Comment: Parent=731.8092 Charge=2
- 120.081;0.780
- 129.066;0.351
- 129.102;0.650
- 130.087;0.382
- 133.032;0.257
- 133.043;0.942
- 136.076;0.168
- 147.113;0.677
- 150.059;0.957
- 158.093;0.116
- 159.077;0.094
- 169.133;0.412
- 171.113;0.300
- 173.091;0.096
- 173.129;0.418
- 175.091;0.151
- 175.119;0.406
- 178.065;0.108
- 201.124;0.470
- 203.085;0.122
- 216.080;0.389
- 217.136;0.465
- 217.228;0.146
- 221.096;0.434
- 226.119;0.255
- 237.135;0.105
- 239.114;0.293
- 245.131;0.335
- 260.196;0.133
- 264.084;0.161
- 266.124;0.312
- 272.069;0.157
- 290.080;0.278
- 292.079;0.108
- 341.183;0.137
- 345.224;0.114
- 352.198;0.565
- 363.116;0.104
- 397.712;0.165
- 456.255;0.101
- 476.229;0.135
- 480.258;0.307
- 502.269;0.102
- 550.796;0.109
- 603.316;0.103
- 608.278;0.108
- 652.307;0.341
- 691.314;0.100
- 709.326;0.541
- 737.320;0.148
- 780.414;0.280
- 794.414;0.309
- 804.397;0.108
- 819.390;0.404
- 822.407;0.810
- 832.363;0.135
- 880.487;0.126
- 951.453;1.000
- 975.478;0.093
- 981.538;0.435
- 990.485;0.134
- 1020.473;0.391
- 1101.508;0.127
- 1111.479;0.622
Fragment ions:
133.043  imm. C(cam)
150.059  y1
203.085  y2-H2O
221.096  y2
352.198  b3
363.116  int C[Carbamidomethyl]MA
476.229  b9++
480.258  b4
652.307  b6
691.314  b7-H2O
709.326  b7
794.414  a8
804.397  b8-H2O
822.407  b8
951.453  b9
1111.479  b10
Interpretation: TLHQGDGLEC[Carbamidomethyl]MAM (99%)
Modified residues: carbamidomethylation on C10
Chemical formula: C58H95N17O21S3
Calculated mass: 1461.6051 Da
Backbone bonds with an ion: 9 of 12
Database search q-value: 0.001
Species: Mus musculus
Observed mass: 1461.604 Da
Termini: one end was not made by the enzyme

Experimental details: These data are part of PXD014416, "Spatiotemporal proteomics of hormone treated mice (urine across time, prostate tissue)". The biological material was derived from Mus musculus. Sample details: material: prostate; treatment: untreated; time: 8 weeks. Digestion was done with trypsin. MS2 spectra: HCD, acquired on Q Exactive.